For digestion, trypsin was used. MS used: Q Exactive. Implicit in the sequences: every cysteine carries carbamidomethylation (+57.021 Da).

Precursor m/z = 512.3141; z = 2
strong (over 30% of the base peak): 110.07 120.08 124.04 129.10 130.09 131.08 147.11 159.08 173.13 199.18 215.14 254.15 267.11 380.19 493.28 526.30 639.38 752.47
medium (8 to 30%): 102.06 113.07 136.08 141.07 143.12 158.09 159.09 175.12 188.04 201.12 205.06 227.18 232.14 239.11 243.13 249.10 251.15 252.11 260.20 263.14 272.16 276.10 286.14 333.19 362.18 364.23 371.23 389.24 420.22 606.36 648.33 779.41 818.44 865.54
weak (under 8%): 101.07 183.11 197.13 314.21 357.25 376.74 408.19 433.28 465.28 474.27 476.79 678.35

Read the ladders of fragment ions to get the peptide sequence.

Precursor m/z 512.3141 at 2+ works out to 1022.614 Da neutral mass.

We read the y series from the C-terminus, starting from water plus a proton (19.018):
y1 147.11: +128.09 = K
y2 260.20: +113.09 = L/I
y3 389.24: +129.04 = E
y4 526.30: +137.06 = H
y5 639.38: +113.08 = L/I
y6 752.47: +113.09 = L/I
y7 865.54: +113.07 = L/I
Step from the last y ion to MH+: 158.08 = a mass that would fit A + S, or G + T

b series (read from the N-terminus; start 1.007, a proton):
b2 159.08: +158.07 = a mass that would fit A + S, or G + T
b3 272.16: +113.08 = L/I

Sequence with mass gaps: {158.07}LLLHELK. L is written for L/I.

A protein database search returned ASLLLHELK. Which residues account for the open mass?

158.07 = AS (calculated 158.069)
Peptide mass: 1022.612 Da (calculated).

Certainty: confident, 99%
Peak labels:
102.06	imm(E)
110.07	imm(H)
129.10	y1-H2O
130.09	y1-NH3
131.08	a2
141.07	b2-H2O
147.11	y1
159.08	b2
254.15	b3-H2O
260.20	y2
272.16	b3
314.21	internal SLL
362.18	internal LHE-H2O
364.23	internal LLH
371.23	y3-H2O
376.74	y6++
380.19	internal LHE
389.24	y3
433.28	y7++
476.79	y8++
493.28	internal LLHE
526.30	y4
639.38	y5
752.47	y6
865.54	y7